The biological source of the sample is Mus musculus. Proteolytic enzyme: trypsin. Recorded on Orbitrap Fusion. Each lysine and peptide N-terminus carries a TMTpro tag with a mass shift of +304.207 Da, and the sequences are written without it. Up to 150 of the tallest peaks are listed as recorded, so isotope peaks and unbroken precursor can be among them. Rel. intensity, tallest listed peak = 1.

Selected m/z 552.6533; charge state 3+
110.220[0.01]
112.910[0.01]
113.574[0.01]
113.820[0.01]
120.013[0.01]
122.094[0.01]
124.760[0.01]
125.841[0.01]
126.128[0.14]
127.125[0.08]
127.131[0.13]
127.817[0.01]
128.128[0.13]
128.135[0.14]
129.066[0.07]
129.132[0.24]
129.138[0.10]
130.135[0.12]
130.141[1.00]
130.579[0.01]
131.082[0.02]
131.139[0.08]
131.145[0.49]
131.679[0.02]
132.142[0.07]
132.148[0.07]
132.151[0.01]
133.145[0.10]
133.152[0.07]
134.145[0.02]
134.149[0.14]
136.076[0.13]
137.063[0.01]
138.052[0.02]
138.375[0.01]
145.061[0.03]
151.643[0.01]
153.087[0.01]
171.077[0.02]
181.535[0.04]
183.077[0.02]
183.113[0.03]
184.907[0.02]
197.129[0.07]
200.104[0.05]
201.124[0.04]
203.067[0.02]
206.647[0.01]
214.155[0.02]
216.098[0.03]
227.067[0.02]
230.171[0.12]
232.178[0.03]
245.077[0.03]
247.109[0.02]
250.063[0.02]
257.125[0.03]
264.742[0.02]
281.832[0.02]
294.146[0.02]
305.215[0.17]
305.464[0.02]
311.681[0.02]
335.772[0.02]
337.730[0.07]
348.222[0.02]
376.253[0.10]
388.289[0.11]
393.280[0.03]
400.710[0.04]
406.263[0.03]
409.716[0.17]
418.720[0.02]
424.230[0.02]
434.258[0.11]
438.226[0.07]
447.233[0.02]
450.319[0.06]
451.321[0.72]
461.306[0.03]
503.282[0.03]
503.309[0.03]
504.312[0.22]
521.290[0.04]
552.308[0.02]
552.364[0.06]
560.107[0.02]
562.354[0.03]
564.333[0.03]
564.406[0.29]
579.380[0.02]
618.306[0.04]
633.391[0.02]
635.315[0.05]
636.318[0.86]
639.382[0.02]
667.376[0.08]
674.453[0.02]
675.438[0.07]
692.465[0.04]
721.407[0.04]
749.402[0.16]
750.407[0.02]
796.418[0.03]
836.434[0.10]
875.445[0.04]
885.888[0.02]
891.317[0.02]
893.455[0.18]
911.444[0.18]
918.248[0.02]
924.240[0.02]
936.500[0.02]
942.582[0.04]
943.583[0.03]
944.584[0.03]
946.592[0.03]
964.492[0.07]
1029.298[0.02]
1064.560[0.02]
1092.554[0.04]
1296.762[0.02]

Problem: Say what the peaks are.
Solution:
- 451.32: y1
- 564.41: y2
- 692.47: y3
- 434.26: b1
- 521.29: b2
- 636.32: b3
- 749.40: b4
- 836.43: b5
- 893.46: b6
- 964.49: b7
- 1092.55: b8
- 674.45: y3-18
- 675.44: y3-17
- 503.28: b2-18
- 618.31: b3-18
- 875.45: b6-18
- 406.26: a1
- 721.41: a4
- 936.50: a7
- 1064.56: a8
- 129.07: internal GA
- 145.06: internal SG
- 183.11: internal LS-18
- 200.10: internal AQ
- 201.12: internal LS
- 203.07: internal SD
- 216.10: internal SGA
- 257.13: internal GAQ
- 305.22: whole tag
- 126.13: tag reporter
- 127.13: tag reporter
- 127.13: tag reporter
- 128.13: tag reporter
- 128.14: tag reporter
- 129.13: tag reporter
- 129.14: tag reporter
- 130.14: tag reporter
- 130.14: tag reporter
- 131.14: tag reporter
- 131.15: tag reporter
- 132.14: tag reporter
- 132.15: tag reporter
- 132.15: tag reporter
- 133.15: tag reporter
- 133.15: tag reporter
- 134.15: tag reporter
- 134.15: tag reporter
- 750.41: b4 isotope

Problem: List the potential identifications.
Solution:
1. ESDLSGAQIK (almost certain)

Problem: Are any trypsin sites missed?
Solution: No, none.

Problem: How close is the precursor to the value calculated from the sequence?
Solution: The theoretical value, m/z 552.6535, yields a relative error of -0.4 ppm.

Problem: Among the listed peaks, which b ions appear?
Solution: b1, b2, b3, b4, b5, b6, b7 and b8.